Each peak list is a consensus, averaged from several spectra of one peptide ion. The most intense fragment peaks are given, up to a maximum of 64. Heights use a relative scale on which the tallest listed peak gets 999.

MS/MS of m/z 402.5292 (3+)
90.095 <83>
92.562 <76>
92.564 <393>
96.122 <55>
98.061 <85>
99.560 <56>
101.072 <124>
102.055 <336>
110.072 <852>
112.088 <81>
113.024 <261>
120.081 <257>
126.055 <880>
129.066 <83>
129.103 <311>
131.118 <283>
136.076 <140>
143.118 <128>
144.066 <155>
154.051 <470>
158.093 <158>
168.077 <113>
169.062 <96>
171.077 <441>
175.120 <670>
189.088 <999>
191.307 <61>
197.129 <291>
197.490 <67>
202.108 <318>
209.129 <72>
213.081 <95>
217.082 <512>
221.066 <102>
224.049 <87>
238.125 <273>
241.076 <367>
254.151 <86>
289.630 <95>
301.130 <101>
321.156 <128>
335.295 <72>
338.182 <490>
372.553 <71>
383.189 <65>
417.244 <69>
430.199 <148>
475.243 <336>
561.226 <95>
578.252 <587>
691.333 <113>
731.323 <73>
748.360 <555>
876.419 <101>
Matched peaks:
189.088 a(2)
110.072 H immonium
175.120 y(1)
578.252 y(4)
748.360 y(6)
217.082 b(2)
338.182 y(2)
241.076 int(CH)
102.055 E immonium
475.243 y(3)
238.125 y(3)++
158.093 y(1)-NH3
430.199 y(7)-NH3++
136.076 Y immonium
321.156 y(2)-NH3
101.072 Q immonium
691.333 y(5)
876.419 y(7)
301.130 int(HY)
289.630 y(4)++
561.226 y(4)-NH3
213.081 int(CH-CO)
112.088 R-NH3 immonium
Peptide: SEIQGICHYR - almost certain, 99%
Modifications: none
Molecular formula: C51H80N16O16S
Monoisotopic mass: 1204.5659 Da
Bond coverage: 8 of 9
Source protein: Protein TraP (traP, P41068)
Residues: 91-100
Residues whose order the peaks leave open: S1-E2

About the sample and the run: The sample is from Escherichia coli. Fragmentation was done with HCD.